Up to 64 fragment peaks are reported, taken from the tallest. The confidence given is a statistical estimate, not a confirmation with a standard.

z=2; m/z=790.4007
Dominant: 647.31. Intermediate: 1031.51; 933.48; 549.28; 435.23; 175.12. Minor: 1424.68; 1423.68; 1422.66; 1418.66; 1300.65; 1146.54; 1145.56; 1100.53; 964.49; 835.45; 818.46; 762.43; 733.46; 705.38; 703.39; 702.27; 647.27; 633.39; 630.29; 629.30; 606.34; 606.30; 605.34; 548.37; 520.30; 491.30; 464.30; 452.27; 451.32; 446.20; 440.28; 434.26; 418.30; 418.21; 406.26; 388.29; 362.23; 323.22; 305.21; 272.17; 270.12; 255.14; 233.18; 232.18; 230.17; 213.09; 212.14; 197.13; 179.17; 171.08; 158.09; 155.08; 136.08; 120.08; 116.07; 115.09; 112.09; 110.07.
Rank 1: (+304.21)-EDGVLDPDYPR
Certainty: secure, 99%
Modified residues: a TMTpro tag on the N-terminus
Chemical formula: C63[13C]7H107N15[15N]2O24
Precursor error: +1.1 ppm
Share of listed intensity explained: 69%
Bonds covered: 9 of 10
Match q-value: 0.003
Taxon: Homo sapiens
Precursor neutral mass: 1578.787 Da
Peak annotations: immonium R-NH3 = 112.09; immonium Y = 136.08; y1-NH3 = 158.09; y1 = 175.12; int DP = 213.09; y2-NH3 = 255.14; y2 = 272.17; tag ion = 305.21; a1 = 406.26; y3-NH3 = 418.21; b1 = 434.26; y3 = 435.23; b2 = 549.28; b3 = 606.30; y5-H2O = 629.30; y5-NH3 = 630.29; y5 = 647.31; b4 = 705.38; b5 = 818.46; b6 = 933.48; y9 = 1031.51; b8 = 1145.56; y10 = 1146.54

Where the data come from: The sample was obtained from Homo sapiens. The sample was digested using trypsin. Instrument = Orbitrap Exploris 480; fragmentation = HCD.